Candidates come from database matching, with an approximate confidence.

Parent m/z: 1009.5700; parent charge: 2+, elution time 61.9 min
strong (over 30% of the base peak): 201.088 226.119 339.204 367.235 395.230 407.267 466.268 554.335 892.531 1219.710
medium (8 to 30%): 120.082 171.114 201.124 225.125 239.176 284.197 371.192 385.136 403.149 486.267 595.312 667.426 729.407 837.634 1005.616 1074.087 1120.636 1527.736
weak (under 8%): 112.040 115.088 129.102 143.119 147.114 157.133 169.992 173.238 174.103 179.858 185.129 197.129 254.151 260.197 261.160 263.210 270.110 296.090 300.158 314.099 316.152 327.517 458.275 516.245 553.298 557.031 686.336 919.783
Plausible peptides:
* LGLAESDIVDIPQLFFLK - 99%
PTMs: none; Elemental formula: C96H152N20O27; Calculated monoisotopic mass: 2017.1136 Da; Matched intensity: 61%; Bond coverage: 12 of 17; Protein: Protein-arginine deiminase type-1 (PADI1, Q9ULC6); Protein positions: 558-575; Taxon: Homo sapiens; Measured neutral mass: 2017.125 Da; Order not shown by the fragments: L1-G2, A4-D7, P12-Q13
Annotation: y(7) (892.531), b(5)-18 (466.268), PQ internal (226.119), IPQ internal (339.204), AE internal (201.088), y(10) (1219.710), y(4) (554.335), y(3) (407.267), y(9) (1120.636), y(8) (1005.616), b(3) (284.197), b(2) (171.114), AESD internal (403.149), imm(F) (120.082), GLAE internal (371.192), y(5) (667.426), y(1) (147.114), b(6)-18 (553.298), y(2) (260.197), a(2) (143.119), b(7) (686.336), SDI internal (316.152), LF internal (261.160), LA internal (185.129), LA-28 internal (157.133), y(1)-18 (129.102)

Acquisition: Species: Homo sapiens. Fragmented by HCD.